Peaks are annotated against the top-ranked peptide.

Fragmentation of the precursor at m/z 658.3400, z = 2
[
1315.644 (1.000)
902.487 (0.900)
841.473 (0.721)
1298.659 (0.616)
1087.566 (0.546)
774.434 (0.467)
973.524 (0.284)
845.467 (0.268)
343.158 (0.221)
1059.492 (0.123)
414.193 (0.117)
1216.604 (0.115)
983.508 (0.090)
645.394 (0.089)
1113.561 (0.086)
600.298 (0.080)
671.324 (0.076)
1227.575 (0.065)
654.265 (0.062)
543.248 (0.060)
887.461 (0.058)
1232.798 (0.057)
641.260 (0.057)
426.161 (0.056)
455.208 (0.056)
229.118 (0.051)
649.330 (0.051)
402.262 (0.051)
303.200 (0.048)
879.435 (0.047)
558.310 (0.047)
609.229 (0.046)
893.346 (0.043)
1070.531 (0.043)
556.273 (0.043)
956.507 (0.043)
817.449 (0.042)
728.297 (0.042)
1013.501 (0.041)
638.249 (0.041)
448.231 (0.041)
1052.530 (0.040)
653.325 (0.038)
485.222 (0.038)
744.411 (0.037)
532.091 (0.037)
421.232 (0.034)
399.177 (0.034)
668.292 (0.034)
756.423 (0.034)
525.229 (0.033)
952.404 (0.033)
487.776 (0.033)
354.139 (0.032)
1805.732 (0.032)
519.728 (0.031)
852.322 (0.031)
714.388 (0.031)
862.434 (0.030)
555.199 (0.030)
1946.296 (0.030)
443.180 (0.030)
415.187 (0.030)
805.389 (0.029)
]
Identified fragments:
y3 +VGK: 303.200
y4 +V: 402.262
y7 +GSV: 645.394
y8 +E: 774.434
y9 +A: 845.467
y10 +G: 902.487
y11 +A: 973.524
y12 +N: 1087.566
y13 +E: 1216.604
b2 +VE: 229.118
b3 +N: 343.158
b4 +A: 414.193
y8-H2O: 756.423
y11-NH3: 956.507
y12-NH3: 1070.531
y13-NH3++: 600.298
b6-NH3: 525.229
b7-NH3: 654.265
prec-H2O++: 649.330
Suggested sequence: VENAGAEGSVVVGK (99%)
Molecular formula: C55H94N16O21 | Precursor mass error: -9.5 ppm | Share of listed intensity explained: 45% | Bonds covered: 9 of 13 | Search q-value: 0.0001 | Protein match: Heat shock protein 60 (PDIGIT_LOCUS6736, A0A9W4UG47) | Species: Periconia digitata | Precursor neutral mass: 1314.665 Da | Residues the ladder does not order: G8-V10, V12-K14

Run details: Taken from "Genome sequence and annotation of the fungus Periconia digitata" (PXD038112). The biological material was derived from Periconia digitata. Protein cleavage by trypsin. Acquired on timsTOF Pro.